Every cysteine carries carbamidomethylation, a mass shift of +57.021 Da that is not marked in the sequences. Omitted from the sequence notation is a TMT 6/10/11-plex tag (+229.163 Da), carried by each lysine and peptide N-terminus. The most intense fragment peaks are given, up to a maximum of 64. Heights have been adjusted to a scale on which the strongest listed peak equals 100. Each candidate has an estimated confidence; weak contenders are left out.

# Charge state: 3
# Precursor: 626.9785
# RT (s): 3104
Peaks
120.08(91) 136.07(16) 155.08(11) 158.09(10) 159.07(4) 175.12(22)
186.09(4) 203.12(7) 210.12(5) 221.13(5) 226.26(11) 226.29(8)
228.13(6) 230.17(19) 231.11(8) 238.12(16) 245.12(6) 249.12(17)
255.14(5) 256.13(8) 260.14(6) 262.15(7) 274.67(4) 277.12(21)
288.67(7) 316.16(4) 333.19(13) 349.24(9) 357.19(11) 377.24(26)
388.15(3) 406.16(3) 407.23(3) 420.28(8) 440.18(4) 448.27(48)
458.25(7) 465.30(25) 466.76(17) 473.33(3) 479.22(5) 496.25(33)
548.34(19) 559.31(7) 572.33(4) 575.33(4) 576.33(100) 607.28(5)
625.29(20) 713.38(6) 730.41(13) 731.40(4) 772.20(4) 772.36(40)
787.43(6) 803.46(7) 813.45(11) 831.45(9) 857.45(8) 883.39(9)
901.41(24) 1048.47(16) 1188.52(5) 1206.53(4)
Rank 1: FAQPGTFEFEYASR, 99%
Calculated monoisotopic mass: 1877.9151 Da | Mass error: -0.8 ppm | Backbone bonds with an ion: 13 of 13 | Source protein: Paraspeckle component 1 (PSPC1, Q8WXF1) | Residues: 265-278 | Neutral mass: 1877.914 Da | Residues the ladder does not order: none
Peak identities: immonium F (120.08), immonium Y (136.07), PG internal (155.08), y(1)-NH3 (158.09), GT internal (159.07), y(1) (175.12), TF-CO internal (221.13), tag ion (230.17), TF-H2O internal (231.11), PGT-H2O internal (238.12), y(2)-NH3 (245.12), TF internal (249.12), PGT internal (256.13), y(2) (262.15), FE internal (277.12), y(3)-NH3 (316.16), y(3) (333.19), a(1) (349.24), b(1) (377.24), a(2) (420.28), FEY internal (440.18), b(2) (448.27), y(4)-NH3 (479.22), y(4) (496.25), a(3) (548.34), b(3)-NH3 (559.31), b(3) (576.33), y(5)-H2O (607.28), y(5) (625.29), b(5)-NH3 (713.38), b(5) (730.41), y(6) (772.36), a(6) (803.46), b(6)-H2O (813.45), b(6) (831.45), y(7)-H2O (883.39), y(7) (901.41), y(8) (1048.47), y(10) (1206.53)

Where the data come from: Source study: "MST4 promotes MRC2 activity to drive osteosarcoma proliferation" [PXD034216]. The biological source of the sample is Homo sapiens. Sample conditions: strain: SaOS-2; material: osteosarcoma cells; tmt mix: MST4 overexpression and empty vector control, three replicates each. The peptides result from digestion with trypsin. Instrument: Orbitrap Fusion (fragmentation by HCD).